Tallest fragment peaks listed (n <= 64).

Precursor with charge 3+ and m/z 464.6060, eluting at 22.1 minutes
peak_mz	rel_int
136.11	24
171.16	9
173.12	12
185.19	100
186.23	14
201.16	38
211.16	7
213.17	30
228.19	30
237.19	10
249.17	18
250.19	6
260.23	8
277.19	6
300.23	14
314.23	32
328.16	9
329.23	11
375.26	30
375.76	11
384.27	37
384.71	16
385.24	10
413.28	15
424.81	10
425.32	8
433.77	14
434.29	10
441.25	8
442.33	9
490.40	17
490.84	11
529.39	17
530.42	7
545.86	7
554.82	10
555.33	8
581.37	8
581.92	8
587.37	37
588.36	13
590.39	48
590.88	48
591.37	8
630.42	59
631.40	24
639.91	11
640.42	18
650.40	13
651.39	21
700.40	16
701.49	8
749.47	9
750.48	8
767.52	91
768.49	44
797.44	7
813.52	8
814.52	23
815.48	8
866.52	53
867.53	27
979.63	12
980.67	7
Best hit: IVAEIVHTSLGPR, 0.99
PTMs: none
Molecular formula: C62H106N18O18
Precursor mass error: +2.1 ppm
Intensity explained: 53%
Source protein: Thermosome (Nmar_1792, A9A3Y8)
Taxon: Nitrosopumilus maritimus
Precursor neutral mass: 1390.796 Da
Peak identities:
329.23: y3
442.33: y4
529.39: y5
630.42: y6
767.52: y7
384.27: y7++
866.52: y8
433.77: y8++
979.63: y9
490.40: y9++
554.82: y10++
590.39: y11++
639.91: y12++
213.17: b2
413.28: b4
749.47: y7-H2O
424.81: y8-H2O++
545.86: y10-H2O++
581.37: y11-H2O++
185.19: a2
530.42: y5 iso1
631.40: y6 iso1
768.49: y7 iso1
867.53: y8 iso1
980.67: y9 iso1

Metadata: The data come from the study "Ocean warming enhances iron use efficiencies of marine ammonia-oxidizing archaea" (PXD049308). The sample was taken from Nitrosopumilus maritimus SCM1. The sample: strain: SCM1; material: whole cells; medium: trace metal clean medium with 1 mM ammonia. Enzyme used for proteolysis: trypsin. The mass spectrometer was Orbitrap Fusion. MS2 resolution: low (0.5 m/z tolerance).